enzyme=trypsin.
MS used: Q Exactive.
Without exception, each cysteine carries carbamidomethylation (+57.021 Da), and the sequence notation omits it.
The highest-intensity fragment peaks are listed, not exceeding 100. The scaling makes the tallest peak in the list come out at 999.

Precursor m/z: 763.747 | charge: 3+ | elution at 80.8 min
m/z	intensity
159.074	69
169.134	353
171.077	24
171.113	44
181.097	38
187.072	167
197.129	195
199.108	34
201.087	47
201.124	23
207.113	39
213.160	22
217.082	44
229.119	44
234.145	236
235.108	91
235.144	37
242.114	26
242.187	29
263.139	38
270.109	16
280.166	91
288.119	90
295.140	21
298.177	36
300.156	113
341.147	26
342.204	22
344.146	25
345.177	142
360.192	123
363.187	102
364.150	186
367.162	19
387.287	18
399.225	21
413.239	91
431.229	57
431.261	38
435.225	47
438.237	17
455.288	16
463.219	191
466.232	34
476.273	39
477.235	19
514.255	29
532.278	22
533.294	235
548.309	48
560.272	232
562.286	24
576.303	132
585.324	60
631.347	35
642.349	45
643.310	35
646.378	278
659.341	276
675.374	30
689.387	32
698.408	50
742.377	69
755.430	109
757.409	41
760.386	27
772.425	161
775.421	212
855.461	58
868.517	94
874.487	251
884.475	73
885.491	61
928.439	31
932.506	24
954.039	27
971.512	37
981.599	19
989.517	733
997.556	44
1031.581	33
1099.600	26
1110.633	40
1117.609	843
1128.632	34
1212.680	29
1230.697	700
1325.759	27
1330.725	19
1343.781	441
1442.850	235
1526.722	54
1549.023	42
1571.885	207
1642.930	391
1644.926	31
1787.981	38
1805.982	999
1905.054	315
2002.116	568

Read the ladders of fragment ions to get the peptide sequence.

The 3+ precursor ion, m/z 763.747, has neutral mass 2288.219 Da.

From the C-terminus, the y series, with water plus one proton (19.018) as its origin:
y2 234.145: +215.127 = possibly K + S
y3 363.187: +129.042 = perhaps E
y4 476.273: +113.086 = L/I
y5 533.294: +57.021 = G
y6 646.378: +113.084 = L/I
y7 775.421: +129.043 = E
y8 874.487: +99.066 = V
y9 989.517: +115.030 = D
y10 1117.609: +128.092 = K
y11 1230.697: +113.088 = L/I
y12 1343.781: +113.084 = L/I
y13 1442.850: +99.069 = V
y14 1571.885: +129.035 = E
y15 1642.930: +71.045 = A
y16 1805.982: +163.052 = Y
y17 1905.054: +99.072 = V
y18 2002.116: +97.062 = P
Delta (MH+ - last y): 287.11 = possibly T + W

b series (read from the N-terminus; start 1.007, a proton):
b? 187.072: +186.065 = possibly W, or A + D, or E + G
b? 288.119: +101.047 = T

Partial sequence: (186.065 Da)TPVYAEVLLKDVELGL(129.042 Da)(215.127 Da). Mass does not tell L from I, so L stands for either.

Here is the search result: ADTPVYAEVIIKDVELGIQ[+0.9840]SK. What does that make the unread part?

186.065: AD, 186.064 by calculation
129.042: Q[+0.9840], 129.043 by calculation
215.127: SK, 215.127 by calculation
Total: 2288.215 Da calculated, 2288.219 Da from the precursor.

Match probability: 0.99
Fragment assignments: 1805.982 y16, 1117.609 y10, 989.517 y9, 1230.697 y11, 2002.116 y18, 1343.781 y12, 1642.930 y15, 169.134 internal PV-CO, 1905.054 y17, 646.378 y6, 659.341 internal PVYAEV, 874.487 y8, 234.145 y2, 533.294 y5, 1442.850 y13, 560.272 internal PVYAE, 775.421 y7, 1571.885 y14, 197.129 internal PV, 463.219 internal VYAE, 364.150 internal YAE, 187.072 b2, 345.177 y3-H2O, 360.192 internal PVY, 300.156 internal AEV, 363.187 y3, 413.239 internal AEVI, 280.166 internal TPV-H2O, 235.108 internal YA, 288.119 b3, 159.074 a2, 431.229 internal PVYA, 201.087 internal AE, 642.349 b12-NH3(2+), 171.113 internal LG, 217.082 internal DT, 229.119 internal EV, 757.409 y7-H2O, 476.273 y4, 207.113 internal YA-CO, 1787.981 y16-H2O, 263.139 internal VY, 181.097 internal TP-H2O, 971.512 y9-H2O, 235.144 internal VY-CO, 298.177 internal TPV, 466.232 b5-H2O, 199.108 internal TP, 928.439 b9-H2O, 1212.680 y11-H2O, 242.187 internal IK, 1325.759 y12-H2O, 1099.600 y10-H2O, 344.146 internal DVE, 201.124 internal EV-CO, 342.204 internal EVI, 213.160 internal VI, 399.225 internal VELG, 367.162 b4-H2O, 270.109 b3-H2O, 455.288 internal EVII